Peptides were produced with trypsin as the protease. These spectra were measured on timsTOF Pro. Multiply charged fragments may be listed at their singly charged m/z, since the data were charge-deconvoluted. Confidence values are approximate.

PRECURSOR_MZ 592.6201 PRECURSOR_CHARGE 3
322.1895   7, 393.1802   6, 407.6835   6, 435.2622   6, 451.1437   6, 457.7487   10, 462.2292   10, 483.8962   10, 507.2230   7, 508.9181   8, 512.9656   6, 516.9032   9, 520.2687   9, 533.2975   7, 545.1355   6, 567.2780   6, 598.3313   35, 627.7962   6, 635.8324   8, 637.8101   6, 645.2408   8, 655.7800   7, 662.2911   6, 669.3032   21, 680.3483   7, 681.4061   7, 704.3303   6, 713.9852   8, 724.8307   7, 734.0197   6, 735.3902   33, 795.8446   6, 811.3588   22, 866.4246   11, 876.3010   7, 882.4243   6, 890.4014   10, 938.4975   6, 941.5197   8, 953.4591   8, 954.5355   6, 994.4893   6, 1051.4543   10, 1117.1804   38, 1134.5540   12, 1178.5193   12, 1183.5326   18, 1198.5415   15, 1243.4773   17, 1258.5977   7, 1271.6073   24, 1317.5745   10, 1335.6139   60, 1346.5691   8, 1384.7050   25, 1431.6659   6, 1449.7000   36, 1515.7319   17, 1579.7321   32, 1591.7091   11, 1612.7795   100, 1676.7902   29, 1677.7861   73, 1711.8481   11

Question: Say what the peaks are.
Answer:
322.19 y_2
598.33 y_4
662.29 b_11-18(2+)
735.39 y_5
882.42 y_6
953.46 y_7
1178.52 b_10
1198.54 y_9
1271.61 y_10-64
1335.61 y_10
1431.67 y_11-17
1515.73 y_12-64
1579.73 y_12
1612.78 y_13-64
1676.79 y_13

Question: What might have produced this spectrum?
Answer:
* VPMIHNMAM[Oxidation]HYLFR (95%)

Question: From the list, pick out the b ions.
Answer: b10.

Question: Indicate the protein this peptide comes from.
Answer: Alpha-1-antitrypsin 1-6 (Serpina1f, Q9DCQ7), residues 236 to 249.

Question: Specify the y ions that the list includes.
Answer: y2, y4, y5, y6, y7, y9, y10, y12 and y13.